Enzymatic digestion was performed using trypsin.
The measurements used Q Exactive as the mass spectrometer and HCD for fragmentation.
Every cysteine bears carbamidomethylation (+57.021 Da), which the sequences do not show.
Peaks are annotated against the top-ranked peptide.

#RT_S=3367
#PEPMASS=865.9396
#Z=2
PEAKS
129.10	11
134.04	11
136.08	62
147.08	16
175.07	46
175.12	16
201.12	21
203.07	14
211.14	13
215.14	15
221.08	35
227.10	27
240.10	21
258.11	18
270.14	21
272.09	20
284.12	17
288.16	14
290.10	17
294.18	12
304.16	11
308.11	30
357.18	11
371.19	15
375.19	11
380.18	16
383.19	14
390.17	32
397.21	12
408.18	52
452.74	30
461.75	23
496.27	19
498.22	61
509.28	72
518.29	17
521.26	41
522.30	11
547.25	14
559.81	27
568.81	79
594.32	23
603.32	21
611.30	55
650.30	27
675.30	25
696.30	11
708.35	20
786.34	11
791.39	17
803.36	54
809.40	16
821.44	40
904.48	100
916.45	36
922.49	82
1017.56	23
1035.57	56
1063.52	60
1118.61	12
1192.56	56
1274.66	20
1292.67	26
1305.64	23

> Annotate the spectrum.
m/z 134.04: y1
m/z 203.07: y2-18
m/z 211.14: b2
m/z 221.08: y2
m/z 270.14: internal SSL-18
m/z 284.12: internal PAD
m/z 288.16: internal SSL
m/z 290.10: y3-18
m/z 308.11: y3
m/z 375.19: internal SSLS
m/z 383.19: internal PADV
m/z 397.21: b4
m/z 496.27: b5
m/z 498.22: internal PADVD
m/z 611.30: b6
m/z 696.30: y7
m/z 708.35: b7
m/z 821.44: b8
m/z 904.48: b9-18
m/z 922.49: b9
m/z 1017.56: b10-18
m/z 1035.57: b10
m/z 1118.61: b11-18
m/z 1292.67: b13-18

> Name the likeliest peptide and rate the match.
IPADVDPLTITSSLSSD, confident, 99%

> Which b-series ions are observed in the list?
b2, b4, b5, b6, b7, b8, b9 and b10.